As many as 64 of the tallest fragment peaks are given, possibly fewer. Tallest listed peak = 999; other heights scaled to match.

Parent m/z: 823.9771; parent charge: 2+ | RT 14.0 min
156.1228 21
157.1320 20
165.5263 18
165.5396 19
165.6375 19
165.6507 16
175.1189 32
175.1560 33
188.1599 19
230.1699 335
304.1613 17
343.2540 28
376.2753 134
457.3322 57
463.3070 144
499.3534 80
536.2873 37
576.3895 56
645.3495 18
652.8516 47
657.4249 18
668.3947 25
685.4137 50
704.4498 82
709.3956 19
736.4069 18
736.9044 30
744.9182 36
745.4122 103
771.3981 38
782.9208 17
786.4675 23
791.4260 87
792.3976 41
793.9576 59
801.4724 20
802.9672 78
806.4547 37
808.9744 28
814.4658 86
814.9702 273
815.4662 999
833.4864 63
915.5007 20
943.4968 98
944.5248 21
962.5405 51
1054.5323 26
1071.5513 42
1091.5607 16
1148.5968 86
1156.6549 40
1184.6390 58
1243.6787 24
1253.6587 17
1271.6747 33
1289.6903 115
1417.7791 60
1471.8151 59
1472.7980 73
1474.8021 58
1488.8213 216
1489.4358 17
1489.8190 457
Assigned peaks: y1 +K[+229.1629] 376.2753, y2 +S 463.3070, y3 +I 576.3895, y4 +Q 704.4498, y5 +E 833.4864, y6 +E 962.5405, y7 +E 1091.5607, y8 +G 1148.5968, y9 2+ +R 652.8516, b1 +[+229.1629]-L 343.2540, b2 +R 499.3534, b4 +GE 685.4137, b5 +E 814.4658, b6 +E 943.4968, b7 +Q 1071.5513, b7 2+ 536.2873, b8 +I 1184.6390, b9 +S 1271.6747, y6-H2O 944.5248, b4-NH3 668.3947, b7-NH3 1054.5323, b9-H2O 1253.6587, a4 657.4249, a5 786.4675, a6 915.5007, a8 1156.6549, a9 1243.6787, parent-H2O 2+ 814.9702, parent-NH3 2+ 815.4662, intact tag 230.1699
Call: [+229.1629]-LRGEEEQISK[+229.1629]
Match probability: 99%
Modifications: a TMT 6/10/11-plex tag on the N-terminus and a TMT 6/10/11-plex tag on K10; Formula: C65[13C]8H125N17[15N]2O23; Precursor mass error: -0.5 ppm; Bond coverage: 9 of 9; Source protein: Kinectin (KTN1, Q90631); Protein positions: 941-950; Taxon: Gallus gallus

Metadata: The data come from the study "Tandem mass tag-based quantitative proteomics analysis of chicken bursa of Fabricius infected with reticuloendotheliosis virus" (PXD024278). The sample was taken from Gallus gallus. Recorded for this sample: strain: specific-pathogen-free chicken; material: bursa of Fabricius; fraction: 5. Protein digestion was performed with trypsin. How were the spectra acquired? On Q Exactive Plus, using HCD.